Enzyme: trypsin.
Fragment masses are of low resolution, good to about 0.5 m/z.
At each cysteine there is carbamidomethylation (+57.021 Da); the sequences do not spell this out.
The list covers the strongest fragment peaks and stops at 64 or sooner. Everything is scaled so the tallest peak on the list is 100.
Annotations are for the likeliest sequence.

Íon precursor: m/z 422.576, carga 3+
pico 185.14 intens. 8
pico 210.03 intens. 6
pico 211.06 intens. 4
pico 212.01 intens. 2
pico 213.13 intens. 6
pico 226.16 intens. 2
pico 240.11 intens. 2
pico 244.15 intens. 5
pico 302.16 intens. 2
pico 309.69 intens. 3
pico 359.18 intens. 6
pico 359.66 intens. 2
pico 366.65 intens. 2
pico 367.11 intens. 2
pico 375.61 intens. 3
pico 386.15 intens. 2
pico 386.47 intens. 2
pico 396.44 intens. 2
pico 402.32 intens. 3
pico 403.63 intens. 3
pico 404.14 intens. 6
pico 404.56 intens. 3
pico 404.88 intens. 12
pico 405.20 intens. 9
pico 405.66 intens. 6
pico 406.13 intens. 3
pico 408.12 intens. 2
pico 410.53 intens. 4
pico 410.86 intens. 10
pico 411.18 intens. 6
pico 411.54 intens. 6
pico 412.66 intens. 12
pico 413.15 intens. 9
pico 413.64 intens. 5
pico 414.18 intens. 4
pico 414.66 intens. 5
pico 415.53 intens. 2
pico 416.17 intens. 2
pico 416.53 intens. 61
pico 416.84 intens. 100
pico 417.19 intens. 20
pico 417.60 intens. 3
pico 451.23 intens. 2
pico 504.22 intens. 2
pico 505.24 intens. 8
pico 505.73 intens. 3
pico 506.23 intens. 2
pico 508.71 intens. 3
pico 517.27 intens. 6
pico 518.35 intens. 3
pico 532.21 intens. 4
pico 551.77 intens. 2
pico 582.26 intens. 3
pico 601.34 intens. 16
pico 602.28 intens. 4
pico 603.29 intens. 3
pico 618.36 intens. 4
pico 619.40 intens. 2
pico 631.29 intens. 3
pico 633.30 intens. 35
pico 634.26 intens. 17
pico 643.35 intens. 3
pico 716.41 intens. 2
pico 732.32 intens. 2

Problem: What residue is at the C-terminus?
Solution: K, lysine.

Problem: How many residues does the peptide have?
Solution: The peptide is 10 residues long.

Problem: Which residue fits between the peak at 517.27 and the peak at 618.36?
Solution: Gap: 101.09 | Match: threonine (T) | Residue mass: 101.05

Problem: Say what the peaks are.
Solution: 517.27 [y_4+] | 618.36 [y_5+] | 505.24 [y_8++] | 601.34 [y_5-NH3+] | 416.84 [precursor-H2O+++] | 518.35 [y_4+ iso1] | 602.28 [y_5-NH3+ iso1] | 619.40 [y_5+ iso1]

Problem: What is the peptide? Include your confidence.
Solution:
#1 QKYEVTTLRK: 0.99

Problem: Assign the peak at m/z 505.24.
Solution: mz=505.24; ion=y_8++; description=the last 8 residues (YEVTTLRK), charge 2+